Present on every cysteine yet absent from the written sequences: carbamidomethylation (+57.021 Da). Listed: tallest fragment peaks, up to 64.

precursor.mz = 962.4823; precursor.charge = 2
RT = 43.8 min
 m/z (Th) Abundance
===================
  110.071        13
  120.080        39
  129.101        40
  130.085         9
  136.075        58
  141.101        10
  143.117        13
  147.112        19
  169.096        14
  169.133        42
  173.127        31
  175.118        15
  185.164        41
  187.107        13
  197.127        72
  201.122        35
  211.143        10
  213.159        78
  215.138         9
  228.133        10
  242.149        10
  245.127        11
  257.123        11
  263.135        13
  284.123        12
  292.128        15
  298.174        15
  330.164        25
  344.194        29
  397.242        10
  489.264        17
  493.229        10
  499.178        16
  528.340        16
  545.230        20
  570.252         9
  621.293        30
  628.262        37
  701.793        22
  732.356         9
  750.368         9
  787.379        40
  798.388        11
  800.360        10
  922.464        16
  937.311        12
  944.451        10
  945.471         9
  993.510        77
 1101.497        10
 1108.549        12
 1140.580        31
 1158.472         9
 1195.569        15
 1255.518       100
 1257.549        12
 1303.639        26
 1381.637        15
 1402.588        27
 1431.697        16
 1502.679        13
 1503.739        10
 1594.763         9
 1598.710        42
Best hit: VIIPVFPGTNCEYDTAK
Confidence in the match: high, 90%
Close rivals: none close
PTMs: only the fixed ones; Elemental formula: C87H134N20O27S; Precursor mass error: +2.7 ppm; Cleavages seen: 6 of 16; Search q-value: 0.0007; Measured neutral mass: 1922.950 Da; Residues the ladder does not order: V1-I2, P4-V5, G8-A16
Ions assigned:
imm(F)	120.080
y1-H2O	129.101
y1-NH3	130.085
imm(Y)	136.075
y1	147.112
a2	185.164
y2-NH3	201.122
b2	213.159
int PVF	344.194
y11^2	628.262
y12^2	701.793
y10	1158.472
y11	1255.518
y12	1402.588
y14	1598.710
Probably mixed in: SLEYQYFPFKPEGYR [z=2] - y1 175.118, b3 330.164, b4 493.229, y5 621.293, y8 993.510, y9 1140.580, y10 1303.639, y11 1431.697, y12 1594.763

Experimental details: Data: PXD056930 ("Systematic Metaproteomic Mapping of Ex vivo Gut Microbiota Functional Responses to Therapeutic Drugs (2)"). Ex vivo fecal microbiota cultured with drugs; proteins trypsin-digested; label-free nanoLC-MS/MS on C18 tip column, 1 h gradient, Orbitrap Exploris 480, DDA top-15 HCD. Conditions of this sample: organism: human gut metagenome; material: feces (ex vivo cultured gut microbiota). Digestion: trypsin. Mass spectrometer: Orbitrap Exploris 480. Fragmentation method: HCD.